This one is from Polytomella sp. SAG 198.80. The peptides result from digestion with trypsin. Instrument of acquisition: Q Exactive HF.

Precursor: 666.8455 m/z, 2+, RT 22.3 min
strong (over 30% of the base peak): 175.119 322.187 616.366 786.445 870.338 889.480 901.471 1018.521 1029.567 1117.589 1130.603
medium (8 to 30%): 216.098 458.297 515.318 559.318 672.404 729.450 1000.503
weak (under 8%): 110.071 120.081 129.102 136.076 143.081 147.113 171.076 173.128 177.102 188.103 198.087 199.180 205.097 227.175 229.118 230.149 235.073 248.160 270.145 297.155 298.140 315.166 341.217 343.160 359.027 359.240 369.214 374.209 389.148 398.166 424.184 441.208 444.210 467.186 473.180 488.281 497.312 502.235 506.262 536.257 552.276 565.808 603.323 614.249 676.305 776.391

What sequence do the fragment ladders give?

Precursor: m/z 666.8455; charge: 2+; neutral mass: 1331.676 Da.

From the C-terminus, the y series, with water plus one proton (19.018) as its origin:
y1 147.113: +128.095 = K
y2 248.160: +101.047 = T
y4 458.297: +210.137 = a gap that fits L/I + P (order open)
y5 515.318: +57.021 = G
y6 616.366: +101.048 = T
y7 729.450: +113.084 = L/I
y8 889.480: +160.030 = C(+57.02)
y9 1018.521: +129.041 = E
y10 1117.589: +99.068 = V
End of the y ladder to MH+: 215.09 = a gap that fits N + T, or Q + S (order open)

b series, N-terminal end first, starting from the mass of a proton (1.007):
b2 216.098: +215.091 = a gap that fits N + T, or Q + S (order open)
b3 315.166: +99.068 = V
b4 444.210: +129.044 = E

Partial sequence: {215.091}VEC(cam)LTG{210.137}TK. Each L may be isoleucine.

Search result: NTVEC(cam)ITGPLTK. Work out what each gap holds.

NT weighs 215.091, for the gap of 215.091.
PL weighs 210.137, for the gap of 210.137.
Its calculated mass is 1331.676 Da, and the precursor gives 1331.676.

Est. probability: 0.99
Fragment ions:
* 129.102 = y1-H2O
* 147.113 = y1
* 188.103 = a2
* 198.087 = b2-H2O
* 216.098 = b2
* 229.118 = internal VE
* 230.149 = y2-H2O
* 248.160 = y2
* 297.155 = b3-H2O
* 298.140 = b3-NH3
* 315.166 = b3
* 369.214 = internal ITGP
* 389.148 = internal VEC(cam)
* 444.210 = b4
* 458.297 = y4
* 497.312 = y5-H2O
* 502.235 = internal VEC(cam)I
* 515.318 = y5
* 616.366 = y6
* 729.450 = y7
* 889.480 = y8
* 1000.503 = y9-H2O
* 1018.521 = y9
* 1117.589 = y10